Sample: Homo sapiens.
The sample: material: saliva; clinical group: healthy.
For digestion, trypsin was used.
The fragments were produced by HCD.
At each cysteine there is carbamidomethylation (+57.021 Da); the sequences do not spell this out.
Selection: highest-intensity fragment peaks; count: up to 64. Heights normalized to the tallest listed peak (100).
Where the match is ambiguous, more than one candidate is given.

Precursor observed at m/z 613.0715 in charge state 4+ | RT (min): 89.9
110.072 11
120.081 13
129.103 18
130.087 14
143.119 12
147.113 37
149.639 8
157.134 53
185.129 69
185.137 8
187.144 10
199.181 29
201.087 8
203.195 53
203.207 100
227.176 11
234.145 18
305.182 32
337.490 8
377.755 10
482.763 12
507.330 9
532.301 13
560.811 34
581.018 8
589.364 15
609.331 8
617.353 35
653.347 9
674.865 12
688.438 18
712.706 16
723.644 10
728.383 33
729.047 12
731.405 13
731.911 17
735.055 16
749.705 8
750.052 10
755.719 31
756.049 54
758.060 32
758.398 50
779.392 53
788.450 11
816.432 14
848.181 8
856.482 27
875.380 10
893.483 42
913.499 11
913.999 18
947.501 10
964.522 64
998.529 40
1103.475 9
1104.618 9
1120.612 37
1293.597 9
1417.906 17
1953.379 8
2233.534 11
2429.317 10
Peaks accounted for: 147.113 y_1+ +K | 234.145 y_2+ +S | 305.182 y_3+ +A | 893.483 y_8+ | 964.522 y_9+ +A | 482.763 y_9++ | 532.301 y_10++ +V | 1120.612 y_11+ +G | 560.811 y_11++ | 617.353 y_12++ +I | 674.865 y_13++ +D | 731.405 y_14++ +I | 856.482 y_16++ +HL | 913.499 y_17++ +N | 609.331 y_17+++ | 712.706 y_19+++ +YM[Oxidation] | 755.719 y_20+++ +E | 779.392 y_21+++ +A | 185.129 b_2+ +IA | 875.380 b_7+ | 129.103 y_1-H2O+ | 130.087 y_1-NH3+ | 947.501 y_9-NH3+ | 157.134 a_2+ | 199.181 internal LI-CO | 201.087 internal AE | 227.176 internal LI | 110.072 immonium H | 120.081 immonium F | 731.911 y_14++ M+1 | 756.049 y_20+++ M+1 | 913.999 y_17++ M+1
Peptide candidates:
1. IAEYM[Oxidation]NHLIDIGVAGFRIDASK 0.50
2. IAEYM[Oxidation]NHLIDIGVAGFRLDASK 0.50
Leucine and isoleucine cannot be told apart here.